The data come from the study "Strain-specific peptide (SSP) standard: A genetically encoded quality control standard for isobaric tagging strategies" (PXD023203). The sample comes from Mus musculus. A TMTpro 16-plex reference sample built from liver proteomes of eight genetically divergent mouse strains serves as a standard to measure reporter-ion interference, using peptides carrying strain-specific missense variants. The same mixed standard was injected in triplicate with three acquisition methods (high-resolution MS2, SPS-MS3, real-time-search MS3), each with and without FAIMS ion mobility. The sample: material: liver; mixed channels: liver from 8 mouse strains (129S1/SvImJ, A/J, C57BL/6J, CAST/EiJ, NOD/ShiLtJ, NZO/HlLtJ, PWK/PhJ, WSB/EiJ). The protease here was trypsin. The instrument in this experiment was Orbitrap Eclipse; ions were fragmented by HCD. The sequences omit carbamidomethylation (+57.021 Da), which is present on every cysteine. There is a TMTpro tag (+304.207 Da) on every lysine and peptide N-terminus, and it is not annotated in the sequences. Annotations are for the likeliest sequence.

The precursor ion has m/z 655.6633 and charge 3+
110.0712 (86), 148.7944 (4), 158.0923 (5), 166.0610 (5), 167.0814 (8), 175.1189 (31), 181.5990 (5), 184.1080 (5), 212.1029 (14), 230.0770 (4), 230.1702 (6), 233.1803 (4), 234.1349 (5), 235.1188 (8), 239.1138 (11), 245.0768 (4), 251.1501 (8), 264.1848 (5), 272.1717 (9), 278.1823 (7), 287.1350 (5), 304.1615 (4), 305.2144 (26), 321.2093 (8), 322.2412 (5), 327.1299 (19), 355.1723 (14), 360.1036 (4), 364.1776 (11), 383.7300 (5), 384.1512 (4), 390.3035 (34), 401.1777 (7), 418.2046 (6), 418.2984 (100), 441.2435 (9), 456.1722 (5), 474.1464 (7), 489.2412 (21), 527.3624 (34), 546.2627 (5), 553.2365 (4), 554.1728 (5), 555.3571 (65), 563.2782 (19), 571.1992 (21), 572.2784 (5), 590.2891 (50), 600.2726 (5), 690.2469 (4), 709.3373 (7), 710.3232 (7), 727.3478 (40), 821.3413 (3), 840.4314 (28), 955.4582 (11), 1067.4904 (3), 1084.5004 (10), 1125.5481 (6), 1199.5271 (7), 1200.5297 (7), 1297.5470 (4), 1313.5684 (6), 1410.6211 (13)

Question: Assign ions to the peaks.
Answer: y1 175.12 | y2 304.16 | y3 418.20 | y4 489.24 | y5 590.29 | y6 727.35 | y6++ 364.18 | y7 840.43 | y8 955.46 | y9 1084.50 | y10 1199.53 | y10++ 600.27 | y11 1313.57 | y12 1410.62 | b1 418.30 | b2 555.36 | b2++ 278.18 | b4++ 383.73 | b5++ 441.24 | b7 1125.55 | b7++ 563.28 | y1-NH3 158.09 | y2-NH3 287.14 | y3-NH3 401.18 | y5-H2O 572.28 | y6-H2O 709.34 | y6-NH3 710.32 | y6-H2O++ 355.17 | a1 390.30 | a2 527.36 | int. PN-CO 184.11 | int. PN 212.10 | int. ND 230.08 | int. HP 235.12 | int. HT 239.11 | int. DE 245.08 | int. IH 251.15 | int. PND 327.13 | int. DED 360.10 | int. PNDE 456.17 | int. NDED 474.15 | int. PNDED 571.20 | imm. H 110.07 | whole tag 305.21 | y10 isotope 1200.53

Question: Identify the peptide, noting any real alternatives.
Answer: LHPNDEDIHTANER, 99%

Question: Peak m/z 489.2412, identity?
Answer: m/z 489.2412 is assigned as y4, that is, the last 4 residues (ANER), charge 1+.

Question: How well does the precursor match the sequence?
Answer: That is an error of +0.4 ppm, since the calculated m/z is 655.6630.

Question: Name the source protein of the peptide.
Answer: Argininosuccinate lyase (Asl, Q91YI0), residues 81 to 94.